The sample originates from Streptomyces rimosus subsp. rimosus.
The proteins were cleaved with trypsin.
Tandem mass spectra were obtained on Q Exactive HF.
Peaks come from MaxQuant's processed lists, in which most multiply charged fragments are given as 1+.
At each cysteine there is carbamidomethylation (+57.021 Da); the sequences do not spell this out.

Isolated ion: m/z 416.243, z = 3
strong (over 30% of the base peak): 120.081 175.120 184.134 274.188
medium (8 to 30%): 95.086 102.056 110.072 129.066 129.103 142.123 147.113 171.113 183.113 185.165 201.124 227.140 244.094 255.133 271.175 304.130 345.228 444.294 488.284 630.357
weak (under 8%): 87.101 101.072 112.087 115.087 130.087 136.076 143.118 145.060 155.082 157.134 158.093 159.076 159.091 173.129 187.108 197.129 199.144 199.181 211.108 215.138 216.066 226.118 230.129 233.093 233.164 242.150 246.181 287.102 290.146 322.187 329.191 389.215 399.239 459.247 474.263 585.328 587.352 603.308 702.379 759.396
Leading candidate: IFTALAGEVAVR - 90%
PTMs: none
Calculated mass: 1245.7081 Da
Organism: Streptomyces rimosus
Neutral mass: 1245.707 Da
Identified fragments: {"175.120": "y1", "120.081": "immonium F", "274.188": "y2", "345.228": "y3", "102.056": "immonium E", "444.294": "y4", "630.357": "y6", "158.093": "y1-NH3", "242.150": "internal-LAG", "112.087": "immonium R-NH3", "233.164": "a2"}